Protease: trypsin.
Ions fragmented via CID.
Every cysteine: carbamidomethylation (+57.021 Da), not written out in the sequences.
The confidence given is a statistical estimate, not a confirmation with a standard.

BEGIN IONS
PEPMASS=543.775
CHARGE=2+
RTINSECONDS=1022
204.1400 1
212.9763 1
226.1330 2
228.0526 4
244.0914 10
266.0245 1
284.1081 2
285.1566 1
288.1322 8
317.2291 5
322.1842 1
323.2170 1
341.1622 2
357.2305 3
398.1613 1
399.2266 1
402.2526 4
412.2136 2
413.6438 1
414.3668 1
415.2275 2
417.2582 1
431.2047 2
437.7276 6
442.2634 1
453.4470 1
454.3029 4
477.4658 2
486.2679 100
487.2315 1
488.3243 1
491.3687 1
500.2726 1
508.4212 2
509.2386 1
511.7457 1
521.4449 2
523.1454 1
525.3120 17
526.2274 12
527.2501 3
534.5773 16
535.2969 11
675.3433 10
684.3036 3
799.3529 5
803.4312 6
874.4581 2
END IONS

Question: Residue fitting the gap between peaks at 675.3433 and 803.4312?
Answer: The peaks are 128.0879 apart, matching lysine (K) with residue mass 128.0950.

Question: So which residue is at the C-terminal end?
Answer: Arginine (R)

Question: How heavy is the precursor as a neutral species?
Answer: In daltons, 1085.535, from (m/z − 1.00728) × 2.

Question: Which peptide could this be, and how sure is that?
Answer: DPAKEEELR, near certain, 99%

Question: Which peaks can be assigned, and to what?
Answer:
417.2582	y3
675.3433	y5
803.4312	y6
874.4581	y7
437.7276	y7²⁺
486.2679	y8²⁺
412.2136	b4
799.3529	b7
399.2266	y3-H2O